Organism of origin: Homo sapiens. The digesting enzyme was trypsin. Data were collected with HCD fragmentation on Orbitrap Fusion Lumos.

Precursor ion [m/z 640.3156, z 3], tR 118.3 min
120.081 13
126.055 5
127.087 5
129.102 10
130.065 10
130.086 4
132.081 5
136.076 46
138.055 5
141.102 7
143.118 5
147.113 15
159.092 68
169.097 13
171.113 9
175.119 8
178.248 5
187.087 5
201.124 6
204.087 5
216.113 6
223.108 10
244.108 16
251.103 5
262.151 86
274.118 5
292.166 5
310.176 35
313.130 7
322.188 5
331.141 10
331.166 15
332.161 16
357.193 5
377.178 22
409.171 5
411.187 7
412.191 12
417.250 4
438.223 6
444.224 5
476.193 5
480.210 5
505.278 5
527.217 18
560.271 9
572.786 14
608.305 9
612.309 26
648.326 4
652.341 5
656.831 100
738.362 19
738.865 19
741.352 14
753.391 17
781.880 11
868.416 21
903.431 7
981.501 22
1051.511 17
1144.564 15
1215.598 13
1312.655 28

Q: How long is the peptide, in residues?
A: Length: 16 residues.

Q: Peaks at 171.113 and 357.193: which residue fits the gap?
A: Subtraction gives 186.080, which matches the residue mass of tryptophan (W) (186.079).

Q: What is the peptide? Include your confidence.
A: {"IGWSYPAYLDTFKDSR": 0.99}

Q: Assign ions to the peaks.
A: 656.831: y11++, 262.151: y2, 159.092: immonium W, 136.076: immonium Y, 1312.655: y11, 377.178: y3, 981.501: y8, 868.416: y7, 738.865: y12++ isotope, 738.362: y12++, 753.391: y6, 244.108: internal-GW, 332.161: internal-YPA, 1144.564: y9, 572.786: y9++, 169.097: internal-PA, 1215.598: y10, 120.081: immonium F, 781.880: y13++, 223.108: internal-SY-CO, 331.141: internal-GWS, 608.305: y10++, 171.113: b2, 560.271: internal-PAYLD, 175.119: y1, 141.102: internal-PA-CO, 903.431: y15++, 313.130: internal-GWS-H2O, 216.113: internal-GW-CO, 652.341: y5, 143.118: a2, 274.118: internal-WS, 444.224: b4, 357.193: b3, 251.103: internal-SY, 505.278: y4

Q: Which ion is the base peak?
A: mz=656.831; ion=y11++; description=the last 11 residues (PAYLDTFKDSR), charge 2+

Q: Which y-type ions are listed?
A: y1, y2, y3, y4, y5, y6, y7, y8, y9, y10, y11, y12, y13 and y15.

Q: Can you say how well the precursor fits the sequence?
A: We calculate m/z 640.3160, so the error is -0.6 ppm.